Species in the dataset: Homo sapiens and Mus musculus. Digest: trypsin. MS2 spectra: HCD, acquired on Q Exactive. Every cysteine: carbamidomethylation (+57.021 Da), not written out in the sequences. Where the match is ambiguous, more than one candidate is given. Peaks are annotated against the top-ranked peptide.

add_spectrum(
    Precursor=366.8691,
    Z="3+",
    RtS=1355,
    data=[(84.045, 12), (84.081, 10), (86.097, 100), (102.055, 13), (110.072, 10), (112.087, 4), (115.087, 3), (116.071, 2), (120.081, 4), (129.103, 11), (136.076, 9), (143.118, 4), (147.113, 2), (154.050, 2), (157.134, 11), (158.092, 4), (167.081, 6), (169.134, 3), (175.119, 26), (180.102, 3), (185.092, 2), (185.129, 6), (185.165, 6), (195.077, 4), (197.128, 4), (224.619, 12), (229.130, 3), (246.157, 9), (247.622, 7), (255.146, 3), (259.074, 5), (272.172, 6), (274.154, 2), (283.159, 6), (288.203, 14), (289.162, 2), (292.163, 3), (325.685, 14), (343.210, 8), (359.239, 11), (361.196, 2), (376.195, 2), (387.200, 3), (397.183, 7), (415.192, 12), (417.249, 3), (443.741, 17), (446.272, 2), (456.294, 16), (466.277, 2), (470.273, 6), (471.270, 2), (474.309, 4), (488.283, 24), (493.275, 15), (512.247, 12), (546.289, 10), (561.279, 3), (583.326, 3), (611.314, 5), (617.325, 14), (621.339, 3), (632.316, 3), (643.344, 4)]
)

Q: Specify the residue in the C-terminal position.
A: R (arginine).

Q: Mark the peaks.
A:
y1	175.119
y2	246.157
y3	359.239
y4	488.283
b3	415.192
b4	512.247
b5	611.314
y1-NH3	158.092
y2-NH3	229.130
y4-H2O	470.273
b3-H2O	397.183
b4-H2O^2	247.622
a1	102.055
a3	387.200
precursor-NH3^3	361.196
int. LA-CO	157.134
int. PV-CO	169.134
int. LA	185.129
int. PV	197.128
immonium E-H2O	84.045
immonium L/I	86.097
immonium R-NH3	112.087

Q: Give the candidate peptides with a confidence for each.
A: EREPVELAR
Reliability: 0.99
Alternatives: none found

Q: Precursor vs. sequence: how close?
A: Calc. m/z 366.8683, error +2.3 ppm.

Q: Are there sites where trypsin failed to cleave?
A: Number missed: 1, directly after R2.

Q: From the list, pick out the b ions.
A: b3, b4 and b5.

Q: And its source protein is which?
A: NAD(+) hydrolase SARM1 (SARM1, Q6SZW1, Homo sapiens), residues 174 to 182; it is shared, with other genes numbering 1.